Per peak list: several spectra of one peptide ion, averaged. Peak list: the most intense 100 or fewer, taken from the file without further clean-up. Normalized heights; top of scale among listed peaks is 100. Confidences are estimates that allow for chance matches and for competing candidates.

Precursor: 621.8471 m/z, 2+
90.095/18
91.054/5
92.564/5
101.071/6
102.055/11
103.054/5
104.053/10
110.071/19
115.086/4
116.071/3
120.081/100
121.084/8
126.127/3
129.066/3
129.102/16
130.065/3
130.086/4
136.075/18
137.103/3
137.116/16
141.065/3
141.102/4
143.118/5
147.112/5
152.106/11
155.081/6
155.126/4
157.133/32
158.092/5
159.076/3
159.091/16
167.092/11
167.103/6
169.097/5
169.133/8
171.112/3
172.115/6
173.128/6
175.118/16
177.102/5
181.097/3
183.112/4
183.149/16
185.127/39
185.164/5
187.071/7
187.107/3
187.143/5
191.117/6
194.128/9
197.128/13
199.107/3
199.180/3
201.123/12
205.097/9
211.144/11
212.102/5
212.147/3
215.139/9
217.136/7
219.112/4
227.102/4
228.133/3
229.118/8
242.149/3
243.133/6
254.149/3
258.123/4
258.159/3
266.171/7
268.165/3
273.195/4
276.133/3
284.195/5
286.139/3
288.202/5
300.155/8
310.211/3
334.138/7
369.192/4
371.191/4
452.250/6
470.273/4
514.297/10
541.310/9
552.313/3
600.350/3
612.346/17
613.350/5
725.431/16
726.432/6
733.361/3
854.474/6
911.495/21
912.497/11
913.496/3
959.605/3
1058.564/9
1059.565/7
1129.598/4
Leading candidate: LAFGELAAWVR(+10.01)
Estimated probability: 0.99
Alternative assignments: none in contention
Molecular formula: C53[13C]6H89N11[15N]4O14
Matched intensity: 42%
From protein: UDP-N-acetylmuramoyl-tripeptide--D-alanyl-D-alanine ligase (murF, P11880)
Taxon: Escherichia coli
Order taken from the database: none
Fragment assignments: y2 (284.195); y3 (470.273); y4 (541.310); y5 (612.346); y6 (725.431); y7 (854.474); y8 (911.495); y10 (1129.598); b2 (185.127); b10 (1058.564); a2 (157.133); AFG internal (276.133); GEL internal (300.155); FGE internal (334.138); GELA internal (371.191); immonium E (102.055); immonium F (120.081); immonium W (159.091); immonium F isotope (121.084); y5 isotope (613.350); y6 isotope (726.432); y8 isotope (912.497); y8 2nd isotope (913.496); b10 isotope (1059.565)

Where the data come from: The sample was prepared from Escherichia coli. Fragmented by HCD.